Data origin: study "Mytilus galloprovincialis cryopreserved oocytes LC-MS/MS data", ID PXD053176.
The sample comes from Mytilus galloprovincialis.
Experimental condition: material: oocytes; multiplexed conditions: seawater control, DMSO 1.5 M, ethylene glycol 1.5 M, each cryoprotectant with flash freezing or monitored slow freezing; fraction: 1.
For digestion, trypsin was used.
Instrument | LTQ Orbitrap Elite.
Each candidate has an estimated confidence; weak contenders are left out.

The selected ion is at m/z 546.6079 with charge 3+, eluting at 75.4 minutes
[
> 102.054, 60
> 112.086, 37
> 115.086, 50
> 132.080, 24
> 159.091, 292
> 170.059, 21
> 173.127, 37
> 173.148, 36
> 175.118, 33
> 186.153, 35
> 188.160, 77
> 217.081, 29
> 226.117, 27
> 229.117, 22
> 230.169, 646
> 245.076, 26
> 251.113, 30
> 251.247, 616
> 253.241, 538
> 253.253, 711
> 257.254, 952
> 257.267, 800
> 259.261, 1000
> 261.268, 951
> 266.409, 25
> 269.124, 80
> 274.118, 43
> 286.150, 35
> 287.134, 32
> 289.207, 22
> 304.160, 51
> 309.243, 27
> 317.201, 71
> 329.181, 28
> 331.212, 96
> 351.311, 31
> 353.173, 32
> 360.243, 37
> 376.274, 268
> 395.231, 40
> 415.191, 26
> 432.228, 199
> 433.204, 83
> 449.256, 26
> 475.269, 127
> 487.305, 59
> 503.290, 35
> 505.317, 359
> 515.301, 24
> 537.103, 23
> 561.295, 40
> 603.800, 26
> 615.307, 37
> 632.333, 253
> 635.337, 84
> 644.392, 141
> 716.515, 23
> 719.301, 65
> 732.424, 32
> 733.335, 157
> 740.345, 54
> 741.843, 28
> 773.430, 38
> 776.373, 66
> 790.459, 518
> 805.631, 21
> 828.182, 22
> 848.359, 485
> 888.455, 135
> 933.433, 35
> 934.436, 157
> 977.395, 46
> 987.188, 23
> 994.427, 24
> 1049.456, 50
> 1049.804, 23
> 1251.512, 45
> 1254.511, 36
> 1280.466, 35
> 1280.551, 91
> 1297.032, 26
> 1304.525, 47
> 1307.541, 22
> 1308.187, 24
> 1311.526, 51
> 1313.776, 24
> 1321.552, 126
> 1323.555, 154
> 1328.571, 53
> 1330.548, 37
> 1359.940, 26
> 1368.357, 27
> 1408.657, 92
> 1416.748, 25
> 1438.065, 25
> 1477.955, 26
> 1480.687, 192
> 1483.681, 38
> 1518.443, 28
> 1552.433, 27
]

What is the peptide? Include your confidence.
[TMT6plex]-SDDWDEREK[TMT6plex] (confident, 99%)

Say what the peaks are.
imm(E) 102.05, imm(R-NH3) 112.09, imm(W) 159.09, whole tag 230.17, a1 289.21, b1 317.20, y3 2+ 331.21, y1 376.27, ERE internal 415.19, b2 432.23, y2-H2O 487.31, y2 505.32, y7 2+ 603.80, y3-NH3 644.39, b4 733.34, y4-NH3 773.43, y4 790.46, b5 848.36, y5-NH3 888.46, b6 977.40

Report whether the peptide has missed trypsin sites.
Missed cleavages: 1; C-terminal to R7.

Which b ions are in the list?
b1, b2, b4, b5 and b6.